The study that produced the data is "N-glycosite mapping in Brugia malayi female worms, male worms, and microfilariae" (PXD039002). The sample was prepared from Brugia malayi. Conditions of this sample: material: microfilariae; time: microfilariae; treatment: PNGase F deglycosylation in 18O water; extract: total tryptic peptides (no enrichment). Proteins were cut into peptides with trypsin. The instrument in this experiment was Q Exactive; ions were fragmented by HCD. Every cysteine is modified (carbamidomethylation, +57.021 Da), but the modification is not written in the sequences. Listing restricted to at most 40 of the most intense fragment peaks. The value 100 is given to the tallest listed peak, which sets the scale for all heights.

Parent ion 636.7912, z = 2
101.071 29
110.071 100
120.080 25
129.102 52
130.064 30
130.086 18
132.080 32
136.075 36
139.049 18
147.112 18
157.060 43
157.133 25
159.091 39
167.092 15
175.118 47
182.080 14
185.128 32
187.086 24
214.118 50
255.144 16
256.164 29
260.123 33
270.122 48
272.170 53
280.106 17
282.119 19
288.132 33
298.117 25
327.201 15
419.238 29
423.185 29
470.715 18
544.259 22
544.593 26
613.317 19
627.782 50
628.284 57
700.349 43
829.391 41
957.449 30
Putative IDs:
  EWQESGHFPR | 0.99
Mods: none
Elemental formula: C57H77N17O17
Error: -0.4 ppm
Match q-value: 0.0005
Taxon: Brugia malayi
Measured neutral mass: 1271.568 Da
Marked peaks: 110.071 -> immonium H, 628.284 -> prec-H2O(2+)+i, 272.170 -> y2, 627.782 -> prec-H2O(2+), 175.118 -> y1, 700.349 -> y6, 829.391 -> y7, 159.091 -> immonium W, 288.132 -> a2, 957.449 -> y8, 419.238 -> y3, 101.071 -> immonium Q, 298.117 -> b2-H2O, 120.080 -> immonium F, 613.317 -> y5, 282.119 -> internal-SGH, 470.715 -> y8-NH3(2+), 255.144 -> y2-NH3